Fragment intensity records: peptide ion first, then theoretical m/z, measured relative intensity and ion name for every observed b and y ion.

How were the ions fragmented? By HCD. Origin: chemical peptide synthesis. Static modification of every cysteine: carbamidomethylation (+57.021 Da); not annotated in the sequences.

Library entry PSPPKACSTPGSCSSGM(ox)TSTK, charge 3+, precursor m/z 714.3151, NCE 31
147.113;0.04 [y1]
185.092;0.03 [b2]
248.160;0.05 [y2]
282.145;0.07 [b3]
335.193;0.04 [y3]
369.684;0.05 [b7 2+]
436.240;0.06 [y4]
463.724;0.15 [b9 2+]
487.700;0.06 [y9 2+]
507.293;0.04 [b5]
512.250;0.03 [b10 2+]
531.216;0.03 [y10 2+]
540.761;0.05 [b11 2+]
583.276;0.04 [y5]
608.253;1.00 [y12 2+]
640.297;0.10 [y6]
658.776;0.05 [y13 2+]
664.292;0.04 [b13 2+]
702.292;0.06 [y14 2+]
727.329;0.14 [y7]
814.361;0.24 [y8]
926.440;0.52 [b9]
930.400;0.05 [y18 2+]
974.392;0.16 [y9]
1022.443;0.12 [y20 2+]
1061.424;0.10 [y10]
1080.514;0.05 [b11]
1118.445;0.13 [y11]
1215.498;0.32 [y12]

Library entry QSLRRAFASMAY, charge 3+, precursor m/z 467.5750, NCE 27
182.081;0.52 [y1]
253.118;0.09 [y2]
458.721;0.01 [y8 2+]
465.767;0.02 [b8 2+]
509.283;0.24 [b9 2+]
542.228;0.01 [y5]
574.803;0.58 [b10 2+]
593.313;0.01 [y10 2+]
610.322;1.00 [b11 2+]

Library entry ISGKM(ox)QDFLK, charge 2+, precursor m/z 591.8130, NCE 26
147.113;0.20 [y1]
201.123;0.10 [b2]
258.145;0.01 [b3]
260.197;0.09 [y2]
386.240;0.04 [b4]
388.684;0.01 [b7 2+]
407.265;0.20 [y3]
462.218;0.03 [b8 2+]
463.244;0.06 [y7 2+]
491.755;0.43 [y8 2+]
518.760;0.02 [b9 2+]
522.292;0.04 [y4]
533.275;0.02 [b5]
535.271;1.00 [y9 2+]
650.351;0.05 [y5]
661.334;0.02 [b6]
776.361;0.12 [b7]
797.386;0.18 [y6]
923.429;0.12 [b8]
925.481;0.02 [y7]
982.503;0.18 [y8]
1036.513;0.15 [b9]
1069.535;0.11 [y9]